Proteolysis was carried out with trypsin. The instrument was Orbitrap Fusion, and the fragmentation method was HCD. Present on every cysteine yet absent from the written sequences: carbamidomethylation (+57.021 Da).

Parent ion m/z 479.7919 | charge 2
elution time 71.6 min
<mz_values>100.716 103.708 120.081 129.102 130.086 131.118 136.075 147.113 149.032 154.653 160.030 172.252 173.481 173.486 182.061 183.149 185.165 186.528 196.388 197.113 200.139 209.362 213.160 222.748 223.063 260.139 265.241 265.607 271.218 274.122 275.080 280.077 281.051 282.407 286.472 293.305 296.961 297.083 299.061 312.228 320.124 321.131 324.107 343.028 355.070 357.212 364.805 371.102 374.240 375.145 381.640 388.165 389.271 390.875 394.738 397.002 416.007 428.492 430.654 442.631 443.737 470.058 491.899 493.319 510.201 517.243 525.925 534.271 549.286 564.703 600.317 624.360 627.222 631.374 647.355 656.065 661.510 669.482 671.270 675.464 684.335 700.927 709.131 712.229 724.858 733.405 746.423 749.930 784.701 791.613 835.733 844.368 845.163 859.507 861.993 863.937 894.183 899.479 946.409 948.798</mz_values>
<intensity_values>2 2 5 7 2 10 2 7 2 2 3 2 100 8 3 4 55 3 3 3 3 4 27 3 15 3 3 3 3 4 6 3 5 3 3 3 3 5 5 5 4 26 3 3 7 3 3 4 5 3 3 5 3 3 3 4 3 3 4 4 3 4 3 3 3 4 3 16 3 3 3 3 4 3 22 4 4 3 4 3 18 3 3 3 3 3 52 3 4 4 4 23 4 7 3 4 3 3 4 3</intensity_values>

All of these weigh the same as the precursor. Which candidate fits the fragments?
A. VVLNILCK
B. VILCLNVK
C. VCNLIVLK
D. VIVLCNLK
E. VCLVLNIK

(D)

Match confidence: very strong
Fragment annotation: 185.17 (a2), 746.42 (y6), 213.16 (b2), 647.36 (y5), 534.27 (y4), 859.51 (y7), 147.11 (y1), 129.10 (y1-H2O), 388.17 (internal LCN), 374.24 (y3), 312.23 (b3), 517.24 (y4-NH3), 357.21 (y3-NH3), 130.09 (y1-NH3)